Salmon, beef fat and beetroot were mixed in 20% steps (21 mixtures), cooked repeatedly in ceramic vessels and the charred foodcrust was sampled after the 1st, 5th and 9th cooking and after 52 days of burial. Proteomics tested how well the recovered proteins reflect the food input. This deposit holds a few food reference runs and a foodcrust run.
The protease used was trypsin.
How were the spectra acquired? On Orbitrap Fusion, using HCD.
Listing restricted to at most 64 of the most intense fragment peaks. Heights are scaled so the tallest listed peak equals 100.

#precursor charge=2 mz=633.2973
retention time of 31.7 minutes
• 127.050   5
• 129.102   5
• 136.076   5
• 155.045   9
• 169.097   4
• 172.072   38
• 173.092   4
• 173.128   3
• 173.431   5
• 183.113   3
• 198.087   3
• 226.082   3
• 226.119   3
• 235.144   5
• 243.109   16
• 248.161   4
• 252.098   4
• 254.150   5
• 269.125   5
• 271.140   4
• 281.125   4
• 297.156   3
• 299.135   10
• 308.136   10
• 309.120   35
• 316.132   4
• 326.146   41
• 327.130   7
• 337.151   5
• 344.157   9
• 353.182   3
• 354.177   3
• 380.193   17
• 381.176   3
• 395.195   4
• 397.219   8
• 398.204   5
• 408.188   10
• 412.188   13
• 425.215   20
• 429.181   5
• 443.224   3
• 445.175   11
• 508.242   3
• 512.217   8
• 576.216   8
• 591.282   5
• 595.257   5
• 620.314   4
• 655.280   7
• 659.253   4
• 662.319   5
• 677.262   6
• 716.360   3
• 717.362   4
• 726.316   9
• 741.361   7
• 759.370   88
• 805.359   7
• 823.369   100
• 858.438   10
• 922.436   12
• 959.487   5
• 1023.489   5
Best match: GNATVPAMEM(ox)TK, moderate, 75%; alternatively GNATVPAM(ox)EMTK, very weak, 25%
Localization is not certain.
Protein's organism: Beta vulgaris
Observed mass: 1264.580 Da
Explained peaks (first sequence):
mz,ion
248.16,y2
395.20,y3
655.28,y5
726.32,y6
823.37,y7
412.19,y7++
922.44,y8
1023.49,y9
172.07,b2
243.11,b3
344.16,b4
443.22,b5
129.10,y1-H2O
591.28,y5-CH4SO
662.32,y6-CH4SO
759.37,y7-CH4SO
805.36,y7-H2O
858.44,y8-CH4SO
959.49,y9-CH4SO
155.05,b2-NH3
226.08,b3-NH3
326.15,b4-H2O
327.13,b4-NH3
425.22,b5-H2O
169.10,internal PA
173.09,internal AT
429.18,internal PAME
576.22,internal PAMEM(ox)
677.26,internal PAMEM(ox)T